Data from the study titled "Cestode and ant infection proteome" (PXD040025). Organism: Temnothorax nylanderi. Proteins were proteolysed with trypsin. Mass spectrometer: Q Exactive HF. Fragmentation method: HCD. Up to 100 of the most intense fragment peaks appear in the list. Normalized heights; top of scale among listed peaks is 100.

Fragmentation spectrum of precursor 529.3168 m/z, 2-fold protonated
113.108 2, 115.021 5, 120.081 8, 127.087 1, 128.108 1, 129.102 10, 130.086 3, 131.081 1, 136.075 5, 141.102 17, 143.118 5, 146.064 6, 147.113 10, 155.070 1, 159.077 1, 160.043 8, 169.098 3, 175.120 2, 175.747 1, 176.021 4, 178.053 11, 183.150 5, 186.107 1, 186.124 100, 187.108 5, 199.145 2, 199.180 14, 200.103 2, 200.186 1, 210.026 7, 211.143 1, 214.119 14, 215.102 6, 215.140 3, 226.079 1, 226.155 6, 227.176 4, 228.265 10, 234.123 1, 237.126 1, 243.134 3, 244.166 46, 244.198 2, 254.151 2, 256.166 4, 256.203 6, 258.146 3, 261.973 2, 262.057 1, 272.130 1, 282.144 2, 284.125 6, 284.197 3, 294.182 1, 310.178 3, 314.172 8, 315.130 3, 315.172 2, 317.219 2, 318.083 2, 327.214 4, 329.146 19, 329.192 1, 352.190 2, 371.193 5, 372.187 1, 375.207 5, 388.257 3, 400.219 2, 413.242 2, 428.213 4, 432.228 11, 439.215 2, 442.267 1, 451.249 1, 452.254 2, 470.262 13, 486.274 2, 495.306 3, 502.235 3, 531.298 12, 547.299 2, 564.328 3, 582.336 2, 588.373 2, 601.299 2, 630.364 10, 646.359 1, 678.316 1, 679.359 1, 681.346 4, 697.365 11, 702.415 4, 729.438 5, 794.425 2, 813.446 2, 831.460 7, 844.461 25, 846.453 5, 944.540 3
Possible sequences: {"LLENSIAGLK": "90%"}
Modified residues: none; Theoretical neutral mass: 1056.6179 Da; Precursor error: +1.1 ppm; Share of listed intensity explained: 14%; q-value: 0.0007; Observed mass: 1056.619 Da; Residues the ladder does not order: S5-I6, G8-L9
Assigned peaks: 199.180 a2, 470.262 b4, 147.113 y1, 129.102 y1-H2O, 831.460 y8, 702.415 y7, 227.176 b2, 130.086 y1-NH3, 388.257 y4, 944.540 y9, 317.219 y3, 588.373 y6, 452.254 b4-H2O, 813.446 y8-H2O, 442.267 a4, 200.186 a2 iso1